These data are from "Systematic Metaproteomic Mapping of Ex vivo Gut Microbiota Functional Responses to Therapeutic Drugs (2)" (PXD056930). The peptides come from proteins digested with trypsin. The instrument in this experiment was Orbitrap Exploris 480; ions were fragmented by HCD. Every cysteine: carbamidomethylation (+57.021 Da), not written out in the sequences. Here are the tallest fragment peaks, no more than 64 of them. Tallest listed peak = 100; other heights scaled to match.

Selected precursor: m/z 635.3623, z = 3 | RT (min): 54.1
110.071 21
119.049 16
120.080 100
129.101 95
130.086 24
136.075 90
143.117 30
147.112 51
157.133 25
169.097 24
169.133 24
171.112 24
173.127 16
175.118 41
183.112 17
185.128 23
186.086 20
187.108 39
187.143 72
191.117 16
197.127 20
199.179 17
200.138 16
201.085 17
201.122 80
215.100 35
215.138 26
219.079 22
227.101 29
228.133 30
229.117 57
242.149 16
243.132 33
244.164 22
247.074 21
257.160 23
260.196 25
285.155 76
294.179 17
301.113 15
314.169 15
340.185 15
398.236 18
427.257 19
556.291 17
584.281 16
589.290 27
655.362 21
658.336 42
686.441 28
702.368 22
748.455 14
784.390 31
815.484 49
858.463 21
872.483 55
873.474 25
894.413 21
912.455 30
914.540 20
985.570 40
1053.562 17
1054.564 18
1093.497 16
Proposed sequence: VEANKLYTAVEALELIK 90%
Modified residues: none
Molecular formula: C87H146N20O27
Calculated mass: 1903.0666 Da
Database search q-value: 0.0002
Peak annotations: 129.10 y1-18; 130.09 y1-17; 136.08 imm(Y); 147.11 y1; 187.14 y3^2; 201.12 a2; 229.12 b2; 260.20 y2; 314.17 int. EAL; 686.44 y6; 815.48 y7; 914.54 y8